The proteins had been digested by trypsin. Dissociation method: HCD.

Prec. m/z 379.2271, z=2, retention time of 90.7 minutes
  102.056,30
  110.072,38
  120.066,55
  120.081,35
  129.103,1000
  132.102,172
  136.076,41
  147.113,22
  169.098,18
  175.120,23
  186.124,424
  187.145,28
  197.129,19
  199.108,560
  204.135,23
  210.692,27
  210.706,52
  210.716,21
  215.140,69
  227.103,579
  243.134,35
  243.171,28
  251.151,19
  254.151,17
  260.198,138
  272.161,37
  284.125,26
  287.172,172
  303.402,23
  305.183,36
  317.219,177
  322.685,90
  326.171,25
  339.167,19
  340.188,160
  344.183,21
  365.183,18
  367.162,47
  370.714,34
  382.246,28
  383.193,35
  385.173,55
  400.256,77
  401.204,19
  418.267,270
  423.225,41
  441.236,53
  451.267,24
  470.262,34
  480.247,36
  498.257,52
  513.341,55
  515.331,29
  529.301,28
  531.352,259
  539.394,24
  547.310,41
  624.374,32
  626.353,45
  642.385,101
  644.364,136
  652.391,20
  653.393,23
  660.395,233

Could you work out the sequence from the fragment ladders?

Precursor (2+) at m/z 379.2271: neutral mass 756.440 Da.

y ions, from the C-terminus, starting at water plus a proton (19.018):
y1 132.102: +113.084 = L/I
y2 260.198: +128.096 = K
y3 317.219: +57.021 = G
y4 418.267: +101.048 = T
y5 531.352: +113.085 = L/I
y6 660.395: +129.043 = E
Spacing between the final y ion and MH+: 97.05 = P

The b series goes from the N-terminus, and its starting value is a proton (1.007):
b2 227.103: +226.096 = a gap, perhaps E + P
b3 340.188: +113.085 = L/I
b4 441.236: +101.048 = T
b5 498.257: +57.021 = G
b6 626.353: +128.096 = K
The last b ion falls 113.08 short of MH+ minus water, which corresponds to L/I

Match = PELTGKL, mass (calc.) = 756.438 Da. These steps cannot tell L from I.

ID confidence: very high
Peak assignments: b2 (227.103) | a2 (199.108) | GK internal (186.124) | y4 (418.267) | y5 (531.352) | y6 (660.395) | y3 (317.219) | TGK internal (287.172) | y1 (132.102) | b3 (340.188) | y2 (260.198) | y6-H2O (642.385) | y4-H2O (400.256) | LT internal (215.140) | y5-H2O (513.341) | b4 (441.236) | b5 (498.257) | b6 (626.353) | b4-H2O (423.225) | LTG internal (272.161) | b5-H2O (480.247) | EL internal (243.134) | a5 (470.262) | precursor-NH3²⁺ (370.714) | imm E (102.056) | y2-NH3 (243.171) | LT-CO internal (187.145) | ELT-H2O internal (326.171) | ELT internal (344.183) | ELTG internal (401.204) | LT-H2O internal (197.129) | LTG-H2O internal (254.151)